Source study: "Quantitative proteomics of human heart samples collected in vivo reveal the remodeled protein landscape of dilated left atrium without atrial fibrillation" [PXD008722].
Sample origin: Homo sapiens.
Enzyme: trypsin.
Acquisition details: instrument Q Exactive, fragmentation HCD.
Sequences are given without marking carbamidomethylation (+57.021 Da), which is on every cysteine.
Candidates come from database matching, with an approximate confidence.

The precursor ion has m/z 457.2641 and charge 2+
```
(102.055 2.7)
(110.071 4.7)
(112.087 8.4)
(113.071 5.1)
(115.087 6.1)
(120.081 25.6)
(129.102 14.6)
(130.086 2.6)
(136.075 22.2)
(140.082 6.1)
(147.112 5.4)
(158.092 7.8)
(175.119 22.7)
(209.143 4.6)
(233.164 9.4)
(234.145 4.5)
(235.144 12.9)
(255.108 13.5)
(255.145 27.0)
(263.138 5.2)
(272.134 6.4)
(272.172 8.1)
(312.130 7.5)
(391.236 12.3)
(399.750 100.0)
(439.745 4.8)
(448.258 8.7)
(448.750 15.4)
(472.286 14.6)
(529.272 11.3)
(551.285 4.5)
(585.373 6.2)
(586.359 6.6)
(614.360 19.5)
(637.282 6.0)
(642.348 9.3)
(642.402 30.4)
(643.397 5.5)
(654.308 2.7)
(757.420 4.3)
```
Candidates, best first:
* DRGLSIPR (firm)
Mods: none | Calculated mass: 912.5141 Da | Precursor error: -0.5 ppm | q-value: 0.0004 | From protein: U6 snRNA-associated Sm-like protein LSm1 (LSM1, O15116) | Location: 119-126 | Observed mass: 912.514 Da
Annotated peaks: 399.750 is y_7^2, 255.145 is y_2-NH3, 175.119 is y_1, 614.360 is a_6, 448.750 is prec-NH3^2, 472.286 is y_4, 255.108 is b_2-NH3, 391.236 is y_7-NH3^2, 529.272 is b_5, 642.348 is b_6, 448.258 is prec-H2O^2, 112.087 is imm R-NH3, 272.172 is y_2, 158.092 is y_1-NH3, 312.130 is b_3-NH3, 272.134 is b_2, 585.373 is y_5